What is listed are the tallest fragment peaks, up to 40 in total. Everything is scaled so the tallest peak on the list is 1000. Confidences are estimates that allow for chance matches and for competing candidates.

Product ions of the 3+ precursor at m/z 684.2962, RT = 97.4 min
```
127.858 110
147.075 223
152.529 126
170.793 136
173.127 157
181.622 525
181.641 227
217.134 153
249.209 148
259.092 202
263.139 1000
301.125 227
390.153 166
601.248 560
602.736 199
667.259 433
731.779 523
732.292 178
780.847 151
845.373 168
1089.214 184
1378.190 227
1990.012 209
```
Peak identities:
- y2, 263.139
- b3, 390.153
- b5, 601.248
- b5^2+, 301.125
- b7, 845.373
- b10^2+, 602.736
- b11^2+, 667.259
- b12^2+, 731.779
- internal-EE, 259.092
Sequences that fit:
1. HHDPNPFDEDEEIVNPF	90%
Formula: C91H123N23O32
Mass error: -1.8 ppm
Intensity explained: 56%
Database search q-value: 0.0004
Cleavage: one end was not made by the enzyme
Order not fixed by the main ion series: H1-D3, P4-N5, P6-F7, D8-D10, I13-N15, P16-F17

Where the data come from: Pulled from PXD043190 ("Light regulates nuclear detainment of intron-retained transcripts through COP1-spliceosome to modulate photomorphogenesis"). Sample origin: Arabidopsis thaliana. The study asks how light and the E3 ligase COP1 control intron retention and nuclear detainment of intron-retained transcripts through the spliceosome during Arabidopsis seedling photomorphogenesis. For this proteomics part, tagged dominant cop1-6 suppressor proteins (DCS1–DCS6) were immunoprecipitated from overexpression lines, and co-purified proteins were identified to define the DCS interactomes and their links to the spliceosome. Sample conditions: genotype: DCS2 overexpression (YFP tag); treatment: immunoprecipitation bait DCS2 (YFP tag). The protein sample was treated with trypsin for digestion. The instrument was Orbitrap Fusion, and the fragmentation method was HCD.